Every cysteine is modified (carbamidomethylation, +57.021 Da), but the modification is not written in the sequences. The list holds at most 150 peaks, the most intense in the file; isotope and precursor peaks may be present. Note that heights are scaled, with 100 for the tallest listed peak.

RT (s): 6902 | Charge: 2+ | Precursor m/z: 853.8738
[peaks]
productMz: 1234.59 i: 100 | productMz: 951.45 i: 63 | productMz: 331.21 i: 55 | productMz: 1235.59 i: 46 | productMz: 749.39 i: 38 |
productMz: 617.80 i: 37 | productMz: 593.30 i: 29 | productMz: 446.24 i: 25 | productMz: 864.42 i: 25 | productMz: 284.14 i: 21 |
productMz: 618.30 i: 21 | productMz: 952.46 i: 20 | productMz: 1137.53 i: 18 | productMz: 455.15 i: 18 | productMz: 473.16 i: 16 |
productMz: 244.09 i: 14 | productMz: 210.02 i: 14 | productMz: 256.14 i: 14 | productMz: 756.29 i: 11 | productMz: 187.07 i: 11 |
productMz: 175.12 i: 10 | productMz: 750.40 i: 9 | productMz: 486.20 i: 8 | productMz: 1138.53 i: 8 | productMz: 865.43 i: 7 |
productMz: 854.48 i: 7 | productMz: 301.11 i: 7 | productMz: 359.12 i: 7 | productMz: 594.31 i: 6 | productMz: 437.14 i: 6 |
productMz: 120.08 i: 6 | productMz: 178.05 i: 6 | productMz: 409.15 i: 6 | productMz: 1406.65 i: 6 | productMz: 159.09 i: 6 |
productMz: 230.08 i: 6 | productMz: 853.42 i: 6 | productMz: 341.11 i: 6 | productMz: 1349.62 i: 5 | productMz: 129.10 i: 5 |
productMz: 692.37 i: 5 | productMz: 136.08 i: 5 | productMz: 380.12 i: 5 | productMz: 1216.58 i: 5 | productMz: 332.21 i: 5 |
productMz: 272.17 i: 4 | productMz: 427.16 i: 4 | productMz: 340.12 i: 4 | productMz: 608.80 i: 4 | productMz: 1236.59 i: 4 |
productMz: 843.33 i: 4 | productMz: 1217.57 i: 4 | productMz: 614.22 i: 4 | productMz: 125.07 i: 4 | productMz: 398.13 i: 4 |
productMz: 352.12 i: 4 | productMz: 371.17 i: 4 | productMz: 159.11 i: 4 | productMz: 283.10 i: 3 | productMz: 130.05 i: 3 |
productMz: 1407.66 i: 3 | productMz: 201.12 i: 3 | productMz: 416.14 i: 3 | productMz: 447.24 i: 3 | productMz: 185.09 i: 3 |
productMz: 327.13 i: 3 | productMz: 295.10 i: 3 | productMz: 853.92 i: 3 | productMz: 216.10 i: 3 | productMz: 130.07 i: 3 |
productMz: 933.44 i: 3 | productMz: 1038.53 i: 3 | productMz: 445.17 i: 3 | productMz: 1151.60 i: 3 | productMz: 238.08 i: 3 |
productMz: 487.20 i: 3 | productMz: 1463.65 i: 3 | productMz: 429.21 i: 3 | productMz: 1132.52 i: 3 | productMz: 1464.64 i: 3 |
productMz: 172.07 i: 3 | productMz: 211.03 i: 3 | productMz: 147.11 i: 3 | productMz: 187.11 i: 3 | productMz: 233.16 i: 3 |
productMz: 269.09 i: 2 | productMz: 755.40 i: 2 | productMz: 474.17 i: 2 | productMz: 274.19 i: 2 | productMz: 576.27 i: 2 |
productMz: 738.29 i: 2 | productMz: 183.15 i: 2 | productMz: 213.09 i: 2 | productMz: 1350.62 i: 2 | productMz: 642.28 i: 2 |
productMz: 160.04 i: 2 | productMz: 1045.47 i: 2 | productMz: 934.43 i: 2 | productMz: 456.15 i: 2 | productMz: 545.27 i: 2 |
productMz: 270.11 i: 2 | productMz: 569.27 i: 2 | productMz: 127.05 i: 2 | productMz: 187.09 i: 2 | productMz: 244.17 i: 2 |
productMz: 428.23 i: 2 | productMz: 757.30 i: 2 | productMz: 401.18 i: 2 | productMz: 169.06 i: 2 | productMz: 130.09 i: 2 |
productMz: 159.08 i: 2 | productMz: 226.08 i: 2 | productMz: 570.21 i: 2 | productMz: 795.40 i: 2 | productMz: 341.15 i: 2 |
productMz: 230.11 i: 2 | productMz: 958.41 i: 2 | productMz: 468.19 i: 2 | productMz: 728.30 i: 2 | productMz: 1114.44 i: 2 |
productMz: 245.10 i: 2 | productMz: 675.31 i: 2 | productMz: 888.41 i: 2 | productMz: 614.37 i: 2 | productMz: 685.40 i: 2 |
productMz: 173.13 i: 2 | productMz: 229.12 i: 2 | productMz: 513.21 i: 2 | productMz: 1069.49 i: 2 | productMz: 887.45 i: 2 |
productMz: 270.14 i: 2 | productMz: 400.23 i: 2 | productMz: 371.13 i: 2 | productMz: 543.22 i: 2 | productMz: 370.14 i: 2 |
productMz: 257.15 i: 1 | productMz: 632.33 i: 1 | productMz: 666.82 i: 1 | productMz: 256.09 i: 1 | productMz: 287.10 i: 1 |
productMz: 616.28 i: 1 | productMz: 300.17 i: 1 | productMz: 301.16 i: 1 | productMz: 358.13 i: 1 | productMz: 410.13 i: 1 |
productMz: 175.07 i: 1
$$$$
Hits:
#1 GGEGGDPWSDGVFN[Deamidated]GVR (99%)
Explained intensity: 77%; Backbone bonds with an ion: 14 of 16; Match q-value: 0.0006; Precursor neutral mass: 1705.733 Da
Labelled peaks: {"1234.59": "y11", "951.45": "y9", "331.21": "y3", "1235.59": "y11 isotope", "749.39": "y7", "617.80": "y11++", "593.30": "y5", "446.24": "y4", "864.42": "y8", "284.14": "int PW", "618.30": "y11++ isotope", "952.46": "y9 isotope", "1137.53": "y10", "455.15": "b6-H2O", "473.16": "b6", "244.09": "b3", "256.14": "int PW-CO", "756.29": "b8", "187.07": "int GE", "175.12": "y1", "750.40": "y7 isotope", "486.20": "int DPWS", "1138.53": "y10 isotope", "865.43": "y8 isotope", "301.11": "b4", "359.12": "int EGGD", "594.31": "y5 isotope", "120.08": "immonium F", "159.09": "immonium W", "230.08": "int GGD", "692.37": "y6", "1216.58": "y11-H2O", "332.21": "y3 isotope", "340.12": "b5-H2O", "608.80": "y11-H2O++", "1236.59": "y11 2nd isotope", "843.33": "b9", "371.17": "int PWS", "283.10": "b4-H2O", "447.24": "y4 isotope", "185.09": "int DP-CO", "327.13": "int GGDP", "216.10": "a3", "933.44": "y9-H2O", "445.17": "a6", "487.20": "int DPWS isotope", "1463.65": "y14", "429.21": "y4-NH3", "474.17": "b6 isotope", "274.19": "y2", "576.27": "y5-NH3", "738.29": "b8-H2O", "213.09": "int DP", "934.43": "y9-H2O isotope", "270.11": "int GDP", "569.27": "y10++", "428.23": "y4-H2O", "757.30": "b8 isotope", "169.06": "int GE-H2O", "159.08": "int GE-CO", "226.08": "b3-H2O", "570.21": "b7", "728.30": "a8", "1114.44": "b12", "245.10": "b3 isotope", "675.31": "y12++", "543.22": "int PWSDG", "257.15": "int PW-CO isotope", "358.13": "b5"}

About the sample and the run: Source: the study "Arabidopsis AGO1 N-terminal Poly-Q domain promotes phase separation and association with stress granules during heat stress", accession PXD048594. The sample derives from Arabidopsis thaliana. Recorded for this sample: material: seedlings, GFP immunoprecipitate. Digest: trypsin. The mass spectrometer was Q Exactive Plus.